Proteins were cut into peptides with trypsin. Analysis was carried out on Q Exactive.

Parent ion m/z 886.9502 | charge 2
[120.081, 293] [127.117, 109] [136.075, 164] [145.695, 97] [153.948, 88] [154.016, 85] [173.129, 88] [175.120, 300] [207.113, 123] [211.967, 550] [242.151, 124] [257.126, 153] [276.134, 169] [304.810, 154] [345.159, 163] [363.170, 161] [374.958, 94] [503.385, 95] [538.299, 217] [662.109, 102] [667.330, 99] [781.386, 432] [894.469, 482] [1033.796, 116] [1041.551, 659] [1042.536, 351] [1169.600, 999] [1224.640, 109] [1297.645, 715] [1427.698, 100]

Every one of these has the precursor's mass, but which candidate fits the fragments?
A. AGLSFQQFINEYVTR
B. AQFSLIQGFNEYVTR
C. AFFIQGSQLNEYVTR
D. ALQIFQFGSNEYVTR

Chosen: A (AGLSFQQFINEYVTR). In terms of matched b and y ions, the counts are 8 for A, 4 for B, 5 for C and 4 for D.

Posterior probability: 99%
Marked peaks: [(120.081, "Imm-F"), (136.075, "Imm-Y"), (175.120, "y1"), (242.151, "b3"), (257.126, "int(QQ)"), (276.134, "int(FQ)"), (345.159, "int(SFQ-H2O)"), (363.170, "int(SFQ)"), (538.299, "y4"), (781.386, "y6"), (894.469, "y7"), (1041.551, "y8"), (1169.600, "y9"), (1297.645, "y10"), (1427.698, "y11-NH3")]